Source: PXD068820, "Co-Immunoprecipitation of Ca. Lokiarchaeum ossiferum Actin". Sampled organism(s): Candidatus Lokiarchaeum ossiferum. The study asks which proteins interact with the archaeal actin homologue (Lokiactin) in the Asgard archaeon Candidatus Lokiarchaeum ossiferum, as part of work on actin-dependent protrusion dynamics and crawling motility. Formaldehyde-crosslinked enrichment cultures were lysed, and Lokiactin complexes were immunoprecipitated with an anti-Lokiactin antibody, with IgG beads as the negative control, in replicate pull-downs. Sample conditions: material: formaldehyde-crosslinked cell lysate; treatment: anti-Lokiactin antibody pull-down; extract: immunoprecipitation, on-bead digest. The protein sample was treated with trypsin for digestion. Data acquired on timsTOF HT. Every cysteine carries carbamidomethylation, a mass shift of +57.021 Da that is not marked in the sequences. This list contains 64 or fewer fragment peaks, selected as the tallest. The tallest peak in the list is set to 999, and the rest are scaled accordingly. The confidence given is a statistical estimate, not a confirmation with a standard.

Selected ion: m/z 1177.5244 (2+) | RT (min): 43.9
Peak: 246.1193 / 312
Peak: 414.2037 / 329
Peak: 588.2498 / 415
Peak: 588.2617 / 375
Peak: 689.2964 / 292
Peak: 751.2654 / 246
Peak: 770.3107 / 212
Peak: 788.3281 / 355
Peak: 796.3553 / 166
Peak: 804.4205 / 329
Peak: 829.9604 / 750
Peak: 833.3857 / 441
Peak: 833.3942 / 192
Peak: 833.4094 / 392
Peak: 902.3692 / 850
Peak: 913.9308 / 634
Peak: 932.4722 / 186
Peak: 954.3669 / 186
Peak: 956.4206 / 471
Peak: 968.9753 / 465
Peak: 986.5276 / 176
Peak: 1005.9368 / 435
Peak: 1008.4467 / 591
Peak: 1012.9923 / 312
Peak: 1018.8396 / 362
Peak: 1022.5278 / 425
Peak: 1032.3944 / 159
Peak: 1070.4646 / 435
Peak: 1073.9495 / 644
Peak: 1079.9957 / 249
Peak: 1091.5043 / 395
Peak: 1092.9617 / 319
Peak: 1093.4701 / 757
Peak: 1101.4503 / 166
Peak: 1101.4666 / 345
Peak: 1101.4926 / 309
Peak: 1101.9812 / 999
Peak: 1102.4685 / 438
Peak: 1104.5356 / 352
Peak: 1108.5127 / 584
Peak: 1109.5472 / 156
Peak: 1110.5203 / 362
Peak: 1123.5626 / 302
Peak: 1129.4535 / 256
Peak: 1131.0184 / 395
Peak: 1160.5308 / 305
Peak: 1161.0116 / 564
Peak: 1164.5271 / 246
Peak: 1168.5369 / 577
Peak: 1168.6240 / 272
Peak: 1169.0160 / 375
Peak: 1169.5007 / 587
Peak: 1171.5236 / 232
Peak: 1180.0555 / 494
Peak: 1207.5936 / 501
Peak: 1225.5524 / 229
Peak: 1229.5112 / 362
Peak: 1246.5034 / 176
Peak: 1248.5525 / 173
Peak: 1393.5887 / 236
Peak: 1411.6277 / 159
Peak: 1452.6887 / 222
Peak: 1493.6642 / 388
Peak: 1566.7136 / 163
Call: TLEEDEANNMVFQASNVEDAK 0.90
Chemical formula: C97H152N26O40S | Calculated mass: 2353.0380 Da | Mass error: -1.6 ppm | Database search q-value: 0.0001 | Organism: Candidatus Lokiarchaeum | Observed mass: 2353.034 Da | Residues the ladder does not order: T1-L2, E4-D5, E6-A7, N9-M10, A14-K21
Ions assigned: 833.39 (y8), 1108.51 (y10), 1207.59 (y11), 1452.69 (y13), 1566.71 (y14), 1005.94 (y18^2+), 1070.46 (y19^2+), 588.25 (b5), 788.33 (b7), 902.37 (b8), 1393.59 (b12), 1091.50 (y10-17), 770.31 (b7-18), 1129.45 (b10-18), 1169.02 (precursor-17^2+)